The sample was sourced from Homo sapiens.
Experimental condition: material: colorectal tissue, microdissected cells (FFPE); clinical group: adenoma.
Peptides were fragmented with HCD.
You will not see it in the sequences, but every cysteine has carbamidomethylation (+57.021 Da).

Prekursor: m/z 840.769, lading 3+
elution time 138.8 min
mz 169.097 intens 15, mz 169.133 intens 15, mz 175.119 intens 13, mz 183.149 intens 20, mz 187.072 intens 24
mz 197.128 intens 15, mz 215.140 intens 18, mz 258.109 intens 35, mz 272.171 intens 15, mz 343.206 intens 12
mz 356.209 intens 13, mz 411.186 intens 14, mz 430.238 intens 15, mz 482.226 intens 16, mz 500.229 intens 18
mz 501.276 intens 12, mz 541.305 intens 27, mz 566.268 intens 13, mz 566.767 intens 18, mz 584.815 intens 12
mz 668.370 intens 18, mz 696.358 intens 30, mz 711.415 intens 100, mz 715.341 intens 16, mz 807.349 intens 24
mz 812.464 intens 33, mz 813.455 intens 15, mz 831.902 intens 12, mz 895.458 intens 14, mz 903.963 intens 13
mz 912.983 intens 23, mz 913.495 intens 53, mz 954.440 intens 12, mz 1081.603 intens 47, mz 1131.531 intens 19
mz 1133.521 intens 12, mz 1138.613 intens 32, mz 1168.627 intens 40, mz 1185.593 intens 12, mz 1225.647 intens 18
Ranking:
1. ELGEAPVPASVGSTSGPATTPLASAPR | 0.99
Mods: none | Molecular formula: C108H178N30O39 | Calculated monoisotopic mass: 2519.2867 Da | Cleavages seen: 13 of 26 | Source protein: Splicing factor 1 (SF1, Q15637) | Residues: 319-345 | Protein's organism: Homo sapiens | Order taken from the database: E1-A5, P6-V7, P8-T14, P17-A18, P21-L22
Peak annotations: 175.119 y1, 272.171 y2, 343.206 y3, 430.238 y4, 501.276 y5, 711.415 y7, 356.209 y7++, 812.464 y8, 913.495 y9, 1081.603 y11, 541.305 y11++, 1138.613 y12, 1225.647 y13, 912.983 y20++, 500.229 b5, 696.358 b7, 903.963 y20-H2O++, 411.186 b4-H2O, 482.226 b5-H2O, 215.140 a2, 169.097 internal-AP, 169.133 internal-PV-CO, 187.072 internal-GE, 197.128 internal-PV, 258.109 internal-GEA